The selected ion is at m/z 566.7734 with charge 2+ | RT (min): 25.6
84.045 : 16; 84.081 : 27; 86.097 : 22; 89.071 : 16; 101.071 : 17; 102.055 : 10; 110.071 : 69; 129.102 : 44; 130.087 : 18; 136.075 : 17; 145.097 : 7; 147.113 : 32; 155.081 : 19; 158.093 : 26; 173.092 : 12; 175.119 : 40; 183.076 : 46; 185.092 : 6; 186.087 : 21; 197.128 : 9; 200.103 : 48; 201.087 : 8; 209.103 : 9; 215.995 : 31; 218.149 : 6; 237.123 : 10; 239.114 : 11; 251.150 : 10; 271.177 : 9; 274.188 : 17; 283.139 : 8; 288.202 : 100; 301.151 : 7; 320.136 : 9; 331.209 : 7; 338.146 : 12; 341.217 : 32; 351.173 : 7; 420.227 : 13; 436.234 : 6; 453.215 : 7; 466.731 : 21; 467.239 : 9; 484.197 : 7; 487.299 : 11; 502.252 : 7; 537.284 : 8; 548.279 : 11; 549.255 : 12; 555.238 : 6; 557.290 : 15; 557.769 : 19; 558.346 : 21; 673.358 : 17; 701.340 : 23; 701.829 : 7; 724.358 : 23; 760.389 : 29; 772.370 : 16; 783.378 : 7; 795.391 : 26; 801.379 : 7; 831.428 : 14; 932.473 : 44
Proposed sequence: (+42.01)-SAHAGTYEVR
Confidence: 90%
Calculated monoisotopic mass: 1131.5309 Da
Cleavages seen: 6 of 9
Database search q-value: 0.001
From protein: Translocon-associated protein subunit delta (Ssr4, Q62186)
Location: 95-104
Measured neutral mass: 1131.532 Da
Explained peaks: y1 at 175.119, y2 at 274.188, y6 at 724.358, y7 at 795.391, y8++ at 466.731, y9++ at 502.252, b2 at 201.087, b3 at 338.146, y1-NH3 at 158.093, y4-H2O at 548.279, b2-H2O at 183.076, b3-H2O at 320.136, a1 at 102.055, a2 at 173.092, parent-H2O++ at 557.769, Imm-E-H2O at 84.045, Imm-H at 110.071, Imm-Y at 136.075

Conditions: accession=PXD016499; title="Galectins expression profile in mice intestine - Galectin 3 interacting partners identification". Organism: Mus musculus. Sample details: strain: C57BL/6; material: jejunum enterocytes. The protease here was trypsin. Fragmentation method: HCD.